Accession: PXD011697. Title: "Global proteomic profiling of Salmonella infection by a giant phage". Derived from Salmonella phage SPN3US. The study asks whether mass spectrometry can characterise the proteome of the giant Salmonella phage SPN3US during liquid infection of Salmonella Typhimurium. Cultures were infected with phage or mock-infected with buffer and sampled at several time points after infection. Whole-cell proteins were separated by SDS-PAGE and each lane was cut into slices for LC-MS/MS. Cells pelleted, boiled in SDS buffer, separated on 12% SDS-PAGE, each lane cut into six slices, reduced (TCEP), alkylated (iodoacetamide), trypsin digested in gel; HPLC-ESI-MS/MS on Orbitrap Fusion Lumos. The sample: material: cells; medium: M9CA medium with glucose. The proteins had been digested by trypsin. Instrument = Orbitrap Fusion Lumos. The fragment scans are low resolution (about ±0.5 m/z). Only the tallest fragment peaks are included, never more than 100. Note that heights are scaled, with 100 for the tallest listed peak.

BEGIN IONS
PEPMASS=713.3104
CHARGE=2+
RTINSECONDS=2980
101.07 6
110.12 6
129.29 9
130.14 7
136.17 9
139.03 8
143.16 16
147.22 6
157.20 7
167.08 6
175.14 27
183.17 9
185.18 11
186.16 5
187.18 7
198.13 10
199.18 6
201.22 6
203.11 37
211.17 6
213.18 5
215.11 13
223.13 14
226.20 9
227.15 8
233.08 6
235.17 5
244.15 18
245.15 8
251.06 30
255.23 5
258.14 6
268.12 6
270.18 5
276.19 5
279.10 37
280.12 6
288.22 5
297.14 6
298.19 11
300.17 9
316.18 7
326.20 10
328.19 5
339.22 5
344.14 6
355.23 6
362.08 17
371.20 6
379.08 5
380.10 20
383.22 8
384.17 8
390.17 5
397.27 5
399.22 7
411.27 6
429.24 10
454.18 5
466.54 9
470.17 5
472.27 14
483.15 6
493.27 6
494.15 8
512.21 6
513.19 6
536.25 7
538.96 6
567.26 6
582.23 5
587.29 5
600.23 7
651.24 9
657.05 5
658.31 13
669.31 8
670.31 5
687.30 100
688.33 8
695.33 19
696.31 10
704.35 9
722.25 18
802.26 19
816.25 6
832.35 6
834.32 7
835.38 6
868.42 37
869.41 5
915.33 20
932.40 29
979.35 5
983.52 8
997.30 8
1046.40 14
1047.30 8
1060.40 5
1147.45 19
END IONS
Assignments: 175.14 = y1+ +R, 687.30 = y6+, 344.14 = y6++, 802.26 = y7+ +D, 915.33 = y8+ +L, 1046.40 = y9+ +M, 1147.45 = y10+ +T, 279.10 = b2+ +M(+15.99)M, 380.10 = b3+ +T, 669.31 = y6-H2O+, 362.08 = b3-H2O+, 251.06 = a2+, 483.15 = a4+, 704.35 = precursor-H2O++, 688.33 = y6+ 13C, 1047.30 = y9+ 13C
Leading candidate: M(+15.99)MTMLDPTNAER, 0.60; or MM(+15.99)TMLDPTNAER, 0.35
The doubt is over which residue is modified.
Precursor neutral mass: 1424.606 Da